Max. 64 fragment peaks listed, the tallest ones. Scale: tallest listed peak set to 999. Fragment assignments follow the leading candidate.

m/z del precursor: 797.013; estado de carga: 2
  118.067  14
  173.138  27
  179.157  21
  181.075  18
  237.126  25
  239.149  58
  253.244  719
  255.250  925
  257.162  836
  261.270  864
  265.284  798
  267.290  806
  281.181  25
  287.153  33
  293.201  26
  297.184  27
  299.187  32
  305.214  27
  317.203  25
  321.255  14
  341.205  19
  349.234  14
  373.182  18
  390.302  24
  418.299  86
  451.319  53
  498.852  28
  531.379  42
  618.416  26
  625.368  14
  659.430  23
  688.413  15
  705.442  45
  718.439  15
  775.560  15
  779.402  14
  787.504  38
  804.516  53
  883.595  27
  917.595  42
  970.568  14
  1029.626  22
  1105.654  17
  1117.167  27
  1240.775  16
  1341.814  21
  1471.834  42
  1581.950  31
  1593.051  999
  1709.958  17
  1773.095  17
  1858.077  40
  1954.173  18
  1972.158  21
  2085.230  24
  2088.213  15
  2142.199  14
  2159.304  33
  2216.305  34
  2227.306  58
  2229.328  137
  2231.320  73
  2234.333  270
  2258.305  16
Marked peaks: [(451.319, "y(1)+ +K[TMTpro]"), (418.299, "b(1)+ +[TMTpro]-L"), (531.379, "b(2)+ +L"), (659.430, "b(3)+ +Q"), (787.504, "b(4)+ +Q"), (1029.626, "b(6)+ +LE"), (390.302, "a(1)+"), (305.214, "whole tag")]
Best candidate: [TMTpro]-LLQQLEIK[TMTpro]
Probability: 0.90
Modifications: a TMTpro tag on the N-terminus and a TMTpro tag on K8; Elemental formula: C61[13C]14H131N13[15N]4O19; Backbone bonds with an ion: 6 of 7; Protein's organism: Cricetulus griseus; Order not fixed by the main ion series: L5-E6

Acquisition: Organism: Cricetulus griseus. Recorded for this sample: run type: fraction series; strain: CHO-K1 GS; material: cells; extract: tryptic peptides, high pH reversed-phase fraction; fraction: fraction 4. Protease: trypsin. For these measurements the instrument was timsTOF Pro.